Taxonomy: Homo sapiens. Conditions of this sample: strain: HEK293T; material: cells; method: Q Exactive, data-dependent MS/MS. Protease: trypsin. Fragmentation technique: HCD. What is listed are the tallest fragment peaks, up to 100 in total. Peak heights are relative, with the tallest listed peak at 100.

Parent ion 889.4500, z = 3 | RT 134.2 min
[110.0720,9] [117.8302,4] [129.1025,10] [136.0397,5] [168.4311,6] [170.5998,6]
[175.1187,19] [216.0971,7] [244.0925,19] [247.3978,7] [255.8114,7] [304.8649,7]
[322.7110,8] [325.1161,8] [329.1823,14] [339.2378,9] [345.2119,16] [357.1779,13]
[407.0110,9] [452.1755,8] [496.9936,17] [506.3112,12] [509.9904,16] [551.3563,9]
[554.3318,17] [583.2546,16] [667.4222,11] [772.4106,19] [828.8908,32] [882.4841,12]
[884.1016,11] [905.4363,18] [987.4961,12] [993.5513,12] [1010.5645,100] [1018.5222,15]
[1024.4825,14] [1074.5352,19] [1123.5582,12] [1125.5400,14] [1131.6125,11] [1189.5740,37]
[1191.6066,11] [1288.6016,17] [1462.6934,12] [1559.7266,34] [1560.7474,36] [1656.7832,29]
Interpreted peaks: 110.0720 [immonium H]; 175.1187 [y_1]; 216.0971 [internal-SQ]; 329.1823 [internal-LSQ]; 339.2378 [b_3]; 506.3112 [y_4]; 554.3318 [b_5]; 583.2546 [internal-PPC(+57.02)LD]; 667.4222 [b_6]; 772.4106 [y_6]; 828.8908 [y_14 2+]; 987.4961 [y_8]; 993.5513 [b_9-NH3]; 1010.5645 [b_9]; 1074.5352 [y_9]; 1189.5740 [y_10]; 1462.6934 [y_12]; 1559.7266 [y_13]; 1656.7832 [y_14]
Best match: KPLSQLTNQPPC(+57.02)LDSSQHEAFIR (prob. 0.99)
Chemical formula: C115H184N34O37S | Calculated monoisotopic mass: 2665.3282 Da | Precursor error: -0.0 ppm | From protein: DNA repair and recombination protein RAD54-like (RAD54L, Q92698) | Order taken from the database: K1-L3, S4-Q5, T7-Q9, C12-L13, S16-Q17, H18-E19, A20-I22